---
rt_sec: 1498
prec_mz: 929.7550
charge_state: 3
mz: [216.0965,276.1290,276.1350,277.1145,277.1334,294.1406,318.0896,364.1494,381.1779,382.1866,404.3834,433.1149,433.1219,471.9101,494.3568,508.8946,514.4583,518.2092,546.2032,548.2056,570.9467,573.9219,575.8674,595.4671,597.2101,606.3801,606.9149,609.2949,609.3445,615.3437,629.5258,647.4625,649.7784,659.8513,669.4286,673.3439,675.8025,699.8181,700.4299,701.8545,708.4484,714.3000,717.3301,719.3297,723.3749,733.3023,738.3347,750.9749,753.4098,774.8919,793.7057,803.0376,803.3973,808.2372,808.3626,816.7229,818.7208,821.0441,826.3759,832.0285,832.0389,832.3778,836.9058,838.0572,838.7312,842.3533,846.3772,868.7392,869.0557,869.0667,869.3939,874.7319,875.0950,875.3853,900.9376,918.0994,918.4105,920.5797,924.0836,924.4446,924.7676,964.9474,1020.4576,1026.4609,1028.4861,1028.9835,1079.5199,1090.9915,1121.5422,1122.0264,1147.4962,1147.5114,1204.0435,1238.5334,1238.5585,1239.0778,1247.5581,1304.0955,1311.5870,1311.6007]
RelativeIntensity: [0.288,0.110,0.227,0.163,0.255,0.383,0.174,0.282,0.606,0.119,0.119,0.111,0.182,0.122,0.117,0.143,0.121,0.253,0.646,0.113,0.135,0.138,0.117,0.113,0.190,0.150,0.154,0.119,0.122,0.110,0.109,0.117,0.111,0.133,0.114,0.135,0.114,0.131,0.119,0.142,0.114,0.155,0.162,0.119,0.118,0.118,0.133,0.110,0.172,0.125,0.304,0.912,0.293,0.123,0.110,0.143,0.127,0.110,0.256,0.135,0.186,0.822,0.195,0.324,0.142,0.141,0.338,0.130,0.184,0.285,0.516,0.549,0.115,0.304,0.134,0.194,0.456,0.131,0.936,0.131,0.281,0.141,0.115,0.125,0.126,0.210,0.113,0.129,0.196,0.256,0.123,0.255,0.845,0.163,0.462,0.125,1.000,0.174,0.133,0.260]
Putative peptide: SDDDLSVQQKSTQQMKTEEDLSQF (90%)
PTMs: none
Chemical formula: C114H183N31O48S
Theoretical neutral mass: 2786.2552 Da
Precursor error: -4.3 ppm
Share of listed intensity explained: 36%
Bond coverage: 11 of 23
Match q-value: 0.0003
Neutral mass: 2786.243 Da
Identified fragments: y2-H2O 276.1350; y2-NH3 277.1145; y2 294.1406; b3 318.0896; y3-NH3 364.1494; y3 381.1779; b4 433.1219; a5 518.2092; b5 546.2032; y5 609.2949; b7-H2O 714.3000; y6 738.3347; b8-H2O 842.3533; b15++ 846.3772; prec-NH3+++ 924.0836; y17++ 1028.4861; y17++ isotope 1028.9835; y19++ 1121.5422; b20++ 1147.5114; b21++ 1204.0435; b22-H2O++ 1238.5585; b22++ 1247.5581; b23++ 1311.6007

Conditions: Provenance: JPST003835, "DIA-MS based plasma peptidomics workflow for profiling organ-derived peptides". Organism(s): Mus musculus. Sample conditions: material: muscle; extract: endogenous peptide extract. The experiment did not involve protease digestion of the sample. What were the spectra measured on? timsTOF HT.